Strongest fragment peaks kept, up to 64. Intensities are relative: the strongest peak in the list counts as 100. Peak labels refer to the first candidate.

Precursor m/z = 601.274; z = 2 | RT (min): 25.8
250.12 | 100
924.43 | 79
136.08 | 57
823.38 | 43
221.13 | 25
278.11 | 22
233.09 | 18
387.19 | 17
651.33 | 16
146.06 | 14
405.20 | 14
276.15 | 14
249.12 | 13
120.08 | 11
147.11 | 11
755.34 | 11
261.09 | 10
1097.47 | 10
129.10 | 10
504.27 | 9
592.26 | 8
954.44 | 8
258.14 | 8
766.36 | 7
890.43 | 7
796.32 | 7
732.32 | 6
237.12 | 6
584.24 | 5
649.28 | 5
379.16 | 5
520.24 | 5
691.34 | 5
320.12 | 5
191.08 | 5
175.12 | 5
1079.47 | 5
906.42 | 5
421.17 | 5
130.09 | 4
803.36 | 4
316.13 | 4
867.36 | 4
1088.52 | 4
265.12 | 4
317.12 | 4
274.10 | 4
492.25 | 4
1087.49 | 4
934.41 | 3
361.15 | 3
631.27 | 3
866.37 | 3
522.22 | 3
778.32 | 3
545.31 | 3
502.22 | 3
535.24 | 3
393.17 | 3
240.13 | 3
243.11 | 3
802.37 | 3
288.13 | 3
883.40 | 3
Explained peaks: 147.11 -> y1+, 276.15 -> y2+, 405.20 -> y3+, 504.27 -> y4+, 651.33 -> y5+, 766.36 -> y6+, 823.38 -> y7+, 924.43 -> y8+, 1087.49 -> y9+, 278.11 -> b2+, 379.16 -> b3+, 129.10 -> y1-H2O+, 130.09 -> y1-NH3+, 258.14 -> y2-H2O+, 387.19 -> y3-H2O+, 906.42 -> y8-H2O+, 535.24 -> y9-H2O++, 261.09 -> b2-NH3+, 361.15 -> b3-H2O+, 250.12 -> a2+, 592.26 -> parent-H2O++, 237.12 -> int YT-CO, 265.12 -> int YT, 274.10 -> int TGD, 320.12 -> int GDF, 421.17 -> int TGDF, 120.08 -> immonium F, 136.08 -> immonium Y
Interpretation: NYTGDFVEEK
Posterior probability: 0.99
Other possibilities: none found
Molecular formula: C53H76N12O20
Monoisotopic mass: 1200.5299 Da
Matched intensity: 69%
Backbone bonds with an ion: 9 of 9
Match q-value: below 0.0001
Protein match: F-box associated domain-containing protein (CELE_T05F1.2, Q9XUR4)
Species: Caenorhabditis elegans
Order not fixed by the main ion series: none

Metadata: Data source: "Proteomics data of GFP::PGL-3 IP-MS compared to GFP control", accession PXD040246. The material is from Caenorhabditis elegans. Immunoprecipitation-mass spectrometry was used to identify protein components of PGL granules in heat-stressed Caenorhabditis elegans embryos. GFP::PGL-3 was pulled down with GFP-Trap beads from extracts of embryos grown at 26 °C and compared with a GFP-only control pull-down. The enzyme used for digestion was trypsin. The measurements used Orbitrap Exploris 480 as the mass spectrometer and HCD for fragmentation.